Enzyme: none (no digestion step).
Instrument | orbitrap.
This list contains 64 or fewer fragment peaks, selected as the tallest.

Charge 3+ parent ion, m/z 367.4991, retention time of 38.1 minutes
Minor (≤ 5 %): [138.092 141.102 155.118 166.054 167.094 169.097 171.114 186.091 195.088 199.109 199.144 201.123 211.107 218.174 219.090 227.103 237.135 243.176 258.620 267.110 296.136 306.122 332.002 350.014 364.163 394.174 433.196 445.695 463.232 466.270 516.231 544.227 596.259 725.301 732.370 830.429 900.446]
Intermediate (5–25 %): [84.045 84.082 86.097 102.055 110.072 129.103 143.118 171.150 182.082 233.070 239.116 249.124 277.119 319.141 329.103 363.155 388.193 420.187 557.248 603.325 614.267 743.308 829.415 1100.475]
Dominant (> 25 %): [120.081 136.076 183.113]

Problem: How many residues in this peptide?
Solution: Length: 9 residues.

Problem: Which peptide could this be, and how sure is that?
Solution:
* (-17.03)-QVFEGHTHY (prob. 99%)

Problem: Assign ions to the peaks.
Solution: {"182.082": "y1", "319.141": "y2", "420.187": "y3", "557.248": "y4", "614.267": "y5", "743.308": "y6", "445.695": "y7++", "211.107": "b2", "596.259": "y5-H2O", "725.301": "y6-H2O", "363.155": "y6-H2O++", "84.045": "a1", "183.113": "a2", "1100.475": "precursor", "167.094": "internal GH-CO", "195.088": "internal GH", "239.116": "internal HT", "249.124": "internal FE-CO", "277.119": "internal FE", "296.136": "internal GHT", "433.196": "internal GHTH", "102.055": "imm. E", "110.072": "imm. H", "120.081": "imm. F", "136.076": "imm. Y"}